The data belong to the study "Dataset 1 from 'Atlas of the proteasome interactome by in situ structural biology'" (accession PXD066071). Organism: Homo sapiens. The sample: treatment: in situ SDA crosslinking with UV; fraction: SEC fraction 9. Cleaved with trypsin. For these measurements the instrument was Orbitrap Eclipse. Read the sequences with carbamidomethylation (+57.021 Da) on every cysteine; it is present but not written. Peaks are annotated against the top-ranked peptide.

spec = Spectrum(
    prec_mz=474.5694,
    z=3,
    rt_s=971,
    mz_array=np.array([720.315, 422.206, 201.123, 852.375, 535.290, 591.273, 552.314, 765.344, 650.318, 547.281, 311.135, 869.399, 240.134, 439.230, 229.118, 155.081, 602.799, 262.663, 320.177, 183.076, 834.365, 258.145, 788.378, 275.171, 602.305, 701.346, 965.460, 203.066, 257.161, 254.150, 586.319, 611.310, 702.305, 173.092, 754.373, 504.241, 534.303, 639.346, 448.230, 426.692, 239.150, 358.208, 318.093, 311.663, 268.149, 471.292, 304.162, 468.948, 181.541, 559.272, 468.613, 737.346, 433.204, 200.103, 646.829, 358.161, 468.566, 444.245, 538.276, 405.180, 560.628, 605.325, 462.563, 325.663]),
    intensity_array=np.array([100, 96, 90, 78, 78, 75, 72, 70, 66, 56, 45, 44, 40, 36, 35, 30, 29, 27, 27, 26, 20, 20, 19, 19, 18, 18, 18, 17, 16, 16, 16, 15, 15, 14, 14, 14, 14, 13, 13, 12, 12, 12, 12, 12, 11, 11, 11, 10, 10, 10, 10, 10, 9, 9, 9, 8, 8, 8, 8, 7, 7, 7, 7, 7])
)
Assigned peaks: y2 +QK (275.171), y3 +M(+15.99) (422.206), y4 +L (535.290), y4++ (268.149), y5 +D (650.318), y5++ (325.663), y6 +D (765.344), y7 +S (852.375), y7++ (426.692), y8 +I (965.460), y9++ +K (547.281), y10++ +Q (611.310), y11++ +A (646.829), y2-H2O (257.161), y2-NH3 (258.145), y3-CH4SO (358.208), y3-NH3 (405.180), y4-CH4SO (471.292), y5-CH4SO (586.319), y6-CH4SO (701.346), y7-CH4SO (788.378), y7-H2O (834.365), y9-H2O++ (538.276), y10-H2O++ (602.305), y10-NH3++ (602.799), b2-H2O (183.076), b3-H2O (311.135), b4-H2O (439.230), b5-H2O (552.314), b6-H2O (639.346), b6-H2O++ (320.177), b7-H2O (754.373), b8-H2O (869.399), a2 (173.092), p-H2O+++ (468.566), internal AQ (200.103), internal IS (201.123), internal SD (203.066), internal DL (229.118), internal SDD (318.093), internal KISD (444.245)
First choice: EAQKISDDLM(+15.99)QK - 0.99
Formula: C58H100N16O23S
Error: -0.3 ppm
Intensity explained: 72%
Backbone bonds with an ion: 10 of 11
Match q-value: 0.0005
Observed mass: 1420.686 Da